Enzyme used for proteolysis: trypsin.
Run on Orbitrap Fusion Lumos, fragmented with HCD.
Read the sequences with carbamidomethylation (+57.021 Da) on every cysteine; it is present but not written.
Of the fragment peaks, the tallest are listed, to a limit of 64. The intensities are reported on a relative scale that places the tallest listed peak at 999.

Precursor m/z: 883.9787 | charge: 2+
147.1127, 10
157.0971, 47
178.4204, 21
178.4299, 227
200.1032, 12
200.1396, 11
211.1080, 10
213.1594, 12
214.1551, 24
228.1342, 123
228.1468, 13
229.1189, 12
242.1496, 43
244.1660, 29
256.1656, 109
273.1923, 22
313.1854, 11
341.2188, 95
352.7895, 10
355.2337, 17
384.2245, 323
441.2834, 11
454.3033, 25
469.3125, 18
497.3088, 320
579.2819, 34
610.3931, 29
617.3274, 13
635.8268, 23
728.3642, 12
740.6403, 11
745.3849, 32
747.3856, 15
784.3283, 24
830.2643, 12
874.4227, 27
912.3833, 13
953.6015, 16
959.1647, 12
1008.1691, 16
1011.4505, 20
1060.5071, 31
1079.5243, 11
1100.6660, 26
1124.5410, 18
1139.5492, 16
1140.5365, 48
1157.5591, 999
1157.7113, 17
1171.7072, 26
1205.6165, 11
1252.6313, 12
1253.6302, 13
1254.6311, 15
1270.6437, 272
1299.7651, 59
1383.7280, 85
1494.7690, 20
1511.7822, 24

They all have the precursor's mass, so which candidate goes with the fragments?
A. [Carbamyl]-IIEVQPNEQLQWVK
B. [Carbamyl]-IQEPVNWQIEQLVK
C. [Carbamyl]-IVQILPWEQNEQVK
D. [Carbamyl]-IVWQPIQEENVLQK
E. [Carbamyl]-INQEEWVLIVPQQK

C
Compare the matched b and y ions: 2 for A, 2 for B, 16 for C, 4 for D and 2 for E.

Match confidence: 0.85
Matched peaks:
147.11  y1
617.33  y5
745.38  y6
874.42  y7
1060.51  y8
1157.56  y9
579.28  y9(2+)
1270.64  y10
635.83  y10(2+)
1383.73  y11
1511.78  y12
157.10  b1
256.17  b2
384.22  b3
497.31  b4
610.39  b5
728.36  y6-17
1139.55  y9-18
1140.54  y9-17
1252.63  y10-18
1494.77  y12-17
747.39  y12-18(2+)
469.31  a4
200.14  VQ-28 internal
214.16  QI-28 internal
228.13  VQ internal
242.15  QI internal
341.22  VQI internal
355.23  QIL internal
454.30  VQIL internal
784.33  PWEQNE internal
1253.63  y10-18 13C
1254.63  y10-18 13C2